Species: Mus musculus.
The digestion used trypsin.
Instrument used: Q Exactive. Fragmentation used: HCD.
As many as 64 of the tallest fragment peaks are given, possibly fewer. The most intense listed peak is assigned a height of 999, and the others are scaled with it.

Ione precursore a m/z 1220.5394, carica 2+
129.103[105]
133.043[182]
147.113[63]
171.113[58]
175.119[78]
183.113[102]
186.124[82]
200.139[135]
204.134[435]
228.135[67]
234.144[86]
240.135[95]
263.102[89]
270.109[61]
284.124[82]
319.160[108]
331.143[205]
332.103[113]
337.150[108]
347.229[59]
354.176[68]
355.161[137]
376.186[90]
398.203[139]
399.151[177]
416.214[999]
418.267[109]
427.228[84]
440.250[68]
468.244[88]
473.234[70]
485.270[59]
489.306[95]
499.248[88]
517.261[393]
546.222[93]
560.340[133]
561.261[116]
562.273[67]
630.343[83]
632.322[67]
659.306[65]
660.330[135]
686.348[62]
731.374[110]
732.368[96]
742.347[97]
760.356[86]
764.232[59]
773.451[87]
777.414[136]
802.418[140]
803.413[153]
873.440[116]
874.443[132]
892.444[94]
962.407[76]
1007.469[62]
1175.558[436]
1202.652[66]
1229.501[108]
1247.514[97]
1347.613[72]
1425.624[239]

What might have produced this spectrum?
QVSGLC(+57.02)GNYNGDPADDFLTPDGK (confidence 0.99)

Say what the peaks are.
147.113 y1 +K, 204.134 y2 +G, 319.160 y3 +D, 416.214 y4 +P, 517.261 y5 +T, 630.343 y6 +L, 777.414 y7 +F, 892.444 y8 +D, 1007.469 y9 +D, 1175.558 y11 +PA, 1347.613 y13 +GD, 228.135 b2 +QV, 485.270 b5 +SGL, 129.103 y1-H2O, 186.124 y2-H2O, 398.203 y4-H2O, 499.248 y5-H2O, 354.176 b4-H2O, 355.161 b4-NH3, 468.244 b5-NH3, 962.407 b9-NH3, 1247.514 b12-H2O, 200.139 a2, 171.113 int(GL), 263.102 int(DF), 270.109 int(GDP), 284.124 int(DPA), 331.143 int(GLC(+57.02)), 332.103 int(C(+57.02)GN), 376.186 int(DFL), 399.151 int(DPAD), 546.222 int(PADDF), 659.306 int(PADDFL), 133.043 C(cam) immonium

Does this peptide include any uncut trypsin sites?
No, none.

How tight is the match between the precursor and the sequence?
The m/z calculates to 1220.5397, so the error is -0.3 ppm.

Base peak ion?
m/z 416.214: y4, the last 4 residues (PDGK), charge 1+.